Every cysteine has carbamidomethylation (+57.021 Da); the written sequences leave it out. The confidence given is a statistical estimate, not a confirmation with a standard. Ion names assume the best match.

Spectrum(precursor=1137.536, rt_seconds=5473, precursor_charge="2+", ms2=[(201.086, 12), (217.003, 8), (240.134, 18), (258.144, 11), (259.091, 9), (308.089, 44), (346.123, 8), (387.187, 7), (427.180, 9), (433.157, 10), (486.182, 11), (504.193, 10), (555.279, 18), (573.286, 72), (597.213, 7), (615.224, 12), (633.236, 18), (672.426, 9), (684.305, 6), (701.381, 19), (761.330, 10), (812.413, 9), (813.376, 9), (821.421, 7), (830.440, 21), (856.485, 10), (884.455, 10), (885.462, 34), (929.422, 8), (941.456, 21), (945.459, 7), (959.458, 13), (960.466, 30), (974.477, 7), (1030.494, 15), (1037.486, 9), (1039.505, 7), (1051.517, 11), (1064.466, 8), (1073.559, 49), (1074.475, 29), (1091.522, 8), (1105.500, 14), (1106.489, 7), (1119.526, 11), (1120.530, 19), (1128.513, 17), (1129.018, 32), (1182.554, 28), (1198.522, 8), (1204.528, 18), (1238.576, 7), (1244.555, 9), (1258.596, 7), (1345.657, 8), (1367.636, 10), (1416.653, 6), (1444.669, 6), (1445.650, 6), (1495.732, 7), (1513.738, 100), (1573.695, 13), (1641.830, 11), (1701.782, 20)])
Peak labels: 573.29 -> y5; 701.38 -> y6 +K; 830.44 -> y7 +E; 959.46 -> y8 +E; 1030.49 -> y9 +A; 1258.60 -> y11 +EV; 1345.66 -> y12 +S; 1513.74 -> y14 +PA; 1641.83 -> y15 +K; 821.42 -> y15^2+; 1037.49 -> y19^2+; 201.09 -> b2 +AE; 504.19 -> b5 +SSE; 633.24 -> b6 +E; 761.33 -> b7 +K; 929.42 -> b9 +PA; 1244.56 -> b12 +SEV; 1444.67 -> b14 +AE; 1573.70 -> b15 +E; 1701.78 -> b16 +K; 1064.47 -> b20^2+; 258.14 -> y2-18; 387.19 -> y3-18; 555.28 -> y5-18; 812.41 -> y7-18; 941.46 -> y8-18; 1495.73 -> y14-18; 486.18 -> b5-18; 615.22 -> b6-18; 1416.65 -> a14; 1128.51 -> p-18^2+; 1129.02 -> p-17^2+; 259.09 -> EE internal; 346.12 -> SEE internal; 427.18 -> PAEE internal; 433.16 -> ESSE internal
First choice: AESSEEKPASEVAEEKPAEEK (0.99)
Mods: none
Formula: C94H152N24O41
Calculated monoisotopic mass: 2273.0547 Da
Explained intensity: 57%
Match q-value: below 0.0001
Protein: Myristoylated alanine-rich C-kinase substrate (marcksb, F6NXD5)
Order not shown by the fragments: A1-E2, S3-E5, P8-A9, E11-V12, P17-E20

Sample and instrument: Sample from Danio rerio. Proteomics of whole brain homogenates from zebrafish larvae carrying the gabra1 sa43718 nonsense allele compared with wildtype siblings. Pools of nine brains per genotype with two biological replicates were analysed to find proteins with abnormal expression after loss of gabra1 function. Experimental condition: material: whole brain homogenate. The peptides come from proteins digested with trypsin. MS/MS acquired on Q Exactive.